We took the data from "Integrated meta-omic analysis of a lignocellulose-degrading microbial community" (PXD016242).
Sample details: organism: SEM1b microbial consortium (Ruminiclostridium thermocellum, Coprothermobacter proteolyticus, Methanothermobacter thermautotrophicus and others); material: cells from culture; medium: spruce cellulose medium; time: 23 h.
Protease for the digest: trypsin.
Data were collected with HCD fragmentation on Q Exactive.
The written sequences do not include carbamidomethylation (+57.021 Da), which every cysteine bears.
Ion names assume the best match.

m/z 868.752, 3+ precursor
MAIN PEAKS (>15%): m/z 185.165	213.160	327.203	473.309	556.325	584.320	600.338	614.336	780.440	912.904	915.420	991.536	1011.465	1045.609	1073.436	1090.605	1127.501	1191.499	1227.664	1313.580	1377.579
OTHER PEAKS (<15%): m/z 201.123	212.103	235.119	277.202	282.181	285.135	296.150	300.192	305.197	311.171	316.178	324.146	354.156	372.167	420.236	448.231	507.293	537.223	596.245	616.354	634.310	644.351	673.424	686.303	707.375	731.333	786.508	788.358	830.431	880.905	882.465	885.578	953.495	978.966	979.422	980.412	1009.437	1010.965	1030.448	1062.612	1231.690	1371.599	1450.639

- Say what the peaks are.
  731.333 -> y5; 979.422 -> y7; 1191.499 -> y9; 1377.579 -> y10; 912.904 -> y14^2; 1010.965 -> y16^2; 213.160 -> b2; 300.192 -> b3; 584.320 -> b5; 780.440 -> b7; 991.536 -> b9; 1090.605 -> b10; 1227.664 -> b11; 614.336 -> b11^2; 707.375 -> b12^2; 915.420 -> y7-CH4SO; 1030.448 -> y8-CH4SO; 1127.501 -> y9-CH4SO; 1313.580 -> y10-CH4SO; 1450.639 -> y11-CH4SO; 880.905 -> y14-CH4SO^2; 978.966 -> y16-CH4SO^2; 282.181 -> b3-H2O; 185.165 -> a2; 556.325 -> a5; 1062.612 -> a10; 311.171 -> internal-VPN; 354.156 -> internal-SFH-H2O; 372.167 -> internal-SFH; 448.231 -> internal-PNVH; 507.293 -> internal-PVPNV; 634.310 -> internal-PNVHW; 644.351 -> internal-PVPNVH; 1011.465 -> y16^2+i

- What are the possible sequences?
  VLSFHPVPNVHWPDTM[+15.9949]YTYER (0.99)

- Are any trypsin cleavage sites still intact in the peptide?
  It has none.

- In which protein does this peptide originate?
  Beta-lactamase domain protein (Cthe_1485, A3DFI5, Acetivibrio thermocellus), residues 147 to 167; the same sequence is also encoded elsewhere (other genes: 2).

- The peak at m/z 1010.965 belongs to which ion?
  m/z 1010.965 = y16^2; the last 16 residues (PVPNVHWPDTMYTYER), charge 2+.

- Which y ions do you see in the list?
  y5, y7, y9, y10, y14 and y16.